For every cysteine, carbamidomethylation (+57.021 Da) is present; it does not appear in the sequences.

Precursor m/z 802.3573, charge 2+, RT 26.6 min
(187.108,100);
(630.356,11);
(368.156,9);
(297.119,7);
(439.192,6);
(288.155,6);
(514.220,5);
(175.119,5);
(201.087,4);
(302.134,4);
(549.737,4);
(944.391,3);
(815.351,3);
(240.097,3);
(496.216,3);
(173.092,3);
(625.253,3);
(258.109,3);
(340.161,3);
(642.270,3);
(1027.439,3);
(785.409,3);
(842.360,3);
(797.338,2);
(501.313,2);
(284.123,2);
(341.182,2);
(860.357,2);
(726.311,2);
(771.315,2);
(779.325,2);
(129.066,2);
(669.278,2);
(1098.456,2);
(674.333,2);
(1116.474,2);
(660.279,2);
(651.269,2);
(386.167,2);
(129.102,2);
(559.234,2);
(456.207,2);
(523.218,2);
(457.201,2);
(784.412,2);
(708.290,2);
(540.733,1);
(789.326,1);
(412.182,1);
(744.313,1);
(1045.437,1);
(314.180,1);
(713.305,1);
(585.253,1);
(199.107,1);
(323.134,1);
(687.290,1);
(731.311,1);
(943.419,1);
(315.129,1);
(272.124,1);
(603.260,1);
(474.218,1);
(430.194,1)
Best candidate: EQGAAGETAETAEATPA [0.99]
Mods: none | Chemical formula: C64H102N18O30 | Error: -0.5 ppm | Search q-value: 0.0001 | Measured neutral mass: 1602.700 Da
Fragment matches: y2 (187.108) | y3 (288.155) | b2 (258.109) | b3 (315.129) | b4 (386.167) | b5 (457.201) | b6 (514.220) | b8 (744.313) | b9 (815.351) | b10 (944.391) | b11 (1045.437) | b12 (1116.474) | y4-H2O (341.182) | b2-H2O (240.097) | b3-H2O (297.119) | b4-H2O (368.156) | b5-H2O (439.192) | b6-H2O (496.216) | b7-H2O (625.253) | b8-H2O (726.311) | b9-H2O (797.338) | b11-H2O (1027.439) | b12-H2O (1098.456) | int. GA (129.066) | int. TA (173.092) | int. TP (199.107) | int. AE (201.087) | int. AEA (272.124) | int. ETA-H2O (284.123) | int. ETA (302.134)

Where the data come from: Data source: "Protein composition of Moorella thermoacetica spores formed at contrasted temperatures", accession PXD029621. The material is from Moorella thermoacetica ATCC 39073. The sample: strain: ATCC 39073; material: spores; treatment: sporulation at 55 °C; medium: meat liver agar; extract: total spore protein extract. The digesting enzyme was trypsin. Tandem mass spectra were obtained on Exactive Plus by means of HCD fragmentation.